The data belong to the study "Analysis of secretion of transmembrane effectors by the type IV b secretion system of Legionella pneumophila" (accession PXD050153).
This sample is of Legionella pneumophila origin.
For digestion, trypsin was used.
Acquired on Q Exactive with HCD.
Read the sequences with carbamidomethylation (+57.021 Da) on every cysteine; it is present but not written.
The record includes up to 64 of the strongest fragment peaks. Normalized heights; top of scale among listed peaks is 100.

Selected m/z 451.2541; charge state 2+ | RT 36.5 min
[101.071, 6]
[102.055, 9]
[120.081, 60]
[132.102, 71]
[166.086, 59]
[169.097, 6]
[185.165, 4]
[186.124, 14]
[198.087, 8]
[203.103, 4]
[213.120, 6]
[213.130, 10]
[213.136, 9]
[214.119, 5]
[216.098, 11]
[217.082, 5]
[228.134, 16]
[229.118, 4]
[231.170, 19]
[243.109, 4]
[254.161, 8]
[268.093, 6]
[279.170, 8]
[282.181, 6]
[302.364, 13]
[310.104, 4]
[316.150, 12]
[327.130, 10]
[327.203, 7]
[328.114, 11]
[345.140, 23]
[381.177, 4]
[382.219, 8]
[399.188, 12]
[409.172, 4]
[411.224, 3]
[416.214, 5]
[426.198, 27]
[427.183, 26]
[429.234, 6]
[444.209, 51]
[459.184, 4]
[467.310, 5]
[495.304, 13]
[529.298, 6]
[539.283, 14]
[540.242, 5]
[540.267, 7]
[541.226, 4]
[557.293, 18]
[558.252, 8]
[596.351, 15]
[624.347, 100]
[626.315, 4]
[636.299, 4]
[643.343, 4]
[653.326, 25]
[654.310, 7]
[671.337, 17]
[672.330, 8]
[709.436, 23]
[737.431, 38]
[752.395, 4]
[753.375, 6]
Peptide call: QSEVINVL (0.99)
Chemical formula: C39H68N10O14
Calculated mass: 900.4916 Da
Error: +2.2 ppm
Cleavages seen: 6 of 7
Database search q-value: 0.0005
Peptide ends: one end was not made by the enzyme
Order taken from the database: Q1-S2
Annotation:
101.071	a1
102.055	E immonium
132.102	y1
198.087	b2-H2O
216.098	b2
231.170	y2
316.150	int(SEV)
327.130	b3-H2O
327.203	y3-H2O
328.114	b3-NH3
345.140	b3
416.214	a4
426.198	b4-H2O
427.183	b4-NH3
429.234	int(SEVI)
444.209	b4
529.298	a5
539.283	b5-H2O
540.267	b5-NH3
557.293	b5
643.343	a6
653.326	b6-H2O
654.310	b6-NH3
671.337	b6
752.395	b7-H2O
753.375	b7-NH3